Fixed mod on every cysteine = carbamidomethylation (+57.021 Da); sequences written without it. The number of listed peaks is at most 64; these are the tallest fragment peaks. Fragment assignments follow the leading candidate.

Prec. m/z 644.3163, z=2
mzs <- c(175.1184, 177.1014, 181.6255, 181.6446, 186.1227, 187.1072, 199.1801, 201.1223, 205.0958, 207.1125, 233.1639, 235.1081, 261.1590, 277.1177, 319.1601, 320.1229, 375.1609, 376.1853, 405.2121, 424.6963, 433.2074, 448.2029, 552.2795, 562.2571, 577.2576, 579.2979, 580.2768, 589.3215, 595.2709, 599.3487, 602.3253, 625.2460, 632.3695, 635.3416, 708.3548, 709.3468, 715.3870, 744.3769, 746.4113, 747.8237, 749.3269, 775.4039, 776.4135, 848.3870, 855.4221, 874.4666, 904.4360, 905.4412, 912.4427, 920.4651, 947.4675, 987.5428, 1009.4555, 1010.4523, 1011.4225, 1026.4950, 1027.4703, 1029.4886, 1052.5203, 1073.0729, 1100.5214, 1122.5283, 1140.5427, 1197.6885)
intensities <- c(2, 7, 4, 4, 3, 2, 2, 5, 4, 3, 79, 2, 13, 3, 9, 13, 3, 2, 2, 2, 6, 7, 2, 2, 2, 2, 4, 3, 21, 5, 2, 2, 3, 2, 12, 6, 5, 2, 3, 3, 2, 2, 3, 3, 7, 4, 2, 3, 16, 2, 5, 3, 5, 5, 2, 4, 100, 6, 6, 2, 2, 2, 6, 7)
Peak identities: 319.1601: y3 +GDK | 448.2029: y4 +E | 595.2709: y5 +F | 708.3548: y6 +I | 855.4221: y7 +F | 912.4427: y8 +G | 1027.4703: y9 +N[+0.9840] | 261.1590: b2 +FI | 376.1853: b3 +N[+0.9840] | 433.2074: b4 +G | 580.2768: b5 +F | 1026.4950: b9 | 577.2576: y5-H2O | 1010.4523: y9-NH3 | 1009.4555: b9-NH3 | 233.1639: a2 | 405.2121: a4 | 552.2795: a5 | 177.1014: int GF-CO | 205.0958: int GF | 277.1177: int FE | 320.1229: int N[+0.9840]GF
Rank 1: FIN[+0.9840]GFIFEGDK
ID confidence: high
Mods: deamidation on N3
Monoisotopic mass: 1286.6183 Da
Error: -0.2 ppm
Intensity explained: 69%
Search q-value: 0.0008
From protein: Vacuolar transporter chaperone complex subunit 2 (VTC2, P43585)
Neutral mass: 1286.618 Da

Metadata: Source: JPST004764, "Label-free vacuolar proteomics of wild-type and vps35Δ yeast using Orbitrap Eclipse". The material is from Saccharomyces cerevisiae. The sample: strain: BY4741; material: isolated vacuoles; genotype: vps35 deletion; time: stationary phase. Digestion: trypsin. Precursors were fragmented using HCD; instrument: Orbitrap Eclipse.